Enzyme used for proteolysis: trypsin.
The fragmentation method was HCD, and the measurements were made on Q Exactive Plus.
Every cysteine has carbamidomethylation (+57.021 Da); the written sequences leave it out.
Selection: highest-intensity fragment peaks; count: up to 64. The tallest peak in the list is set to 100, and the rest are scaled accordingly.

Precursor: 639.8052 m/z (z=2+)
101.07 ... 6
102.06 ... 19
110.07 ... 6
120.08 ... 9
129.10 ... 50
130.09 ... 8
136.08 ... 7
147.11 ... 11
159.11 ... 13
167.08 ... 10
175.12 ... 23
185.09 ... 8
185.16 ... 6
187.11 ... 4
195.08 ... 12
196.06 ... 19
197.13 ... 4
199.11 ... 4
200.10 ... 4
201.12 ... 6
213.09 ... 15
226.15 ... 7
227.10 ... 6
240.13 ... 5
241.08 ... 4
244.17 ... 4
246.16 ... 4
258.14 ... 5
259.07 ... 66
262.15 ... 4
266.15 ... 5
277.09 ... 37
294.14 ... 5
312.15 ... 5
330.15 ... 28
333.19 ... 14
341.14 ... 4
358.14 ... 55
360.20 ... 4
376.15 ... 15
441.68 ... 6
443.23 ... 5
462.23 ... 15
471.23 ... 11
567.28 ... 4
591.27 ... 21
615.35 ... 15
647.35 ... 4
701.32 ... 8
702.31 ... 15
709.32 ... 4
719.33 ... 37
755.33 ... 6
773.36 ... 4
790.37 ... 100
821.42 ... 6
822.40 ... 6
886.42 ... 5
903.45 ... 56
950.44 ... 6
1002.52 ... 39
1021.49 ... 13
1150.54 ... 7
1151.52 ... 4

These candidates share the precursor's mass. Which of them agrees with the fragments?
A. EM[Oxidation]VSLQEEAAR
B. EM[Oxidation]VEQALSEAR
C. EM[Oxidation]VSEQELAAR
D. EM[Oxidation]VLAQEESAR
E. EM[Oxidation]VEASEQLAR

Which one? D, EM[Oxidation]VLAQEESAR.

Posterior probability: 99%
Ions assigned:
101.07: imm(Q)
102.06: a1
175.12: y1
200.10: int(AQ)
213.09: b2-CH4SO
246.16: y2
259.07: b2-H2O
277.09: b2
333.19: y3
358.14: b3-H2O
360.20: int(M[Oxidation]VL)
376.15: b3
443.23: y8-H2O²⁺
462.23: y4
471.23: b4-H2O
591.27: y5
701.32: y6-H2O
702.31: y6-NH3
719.33: y6
790.37: y7
886.42: y8-NH3
903.45: y8
1002.52: y9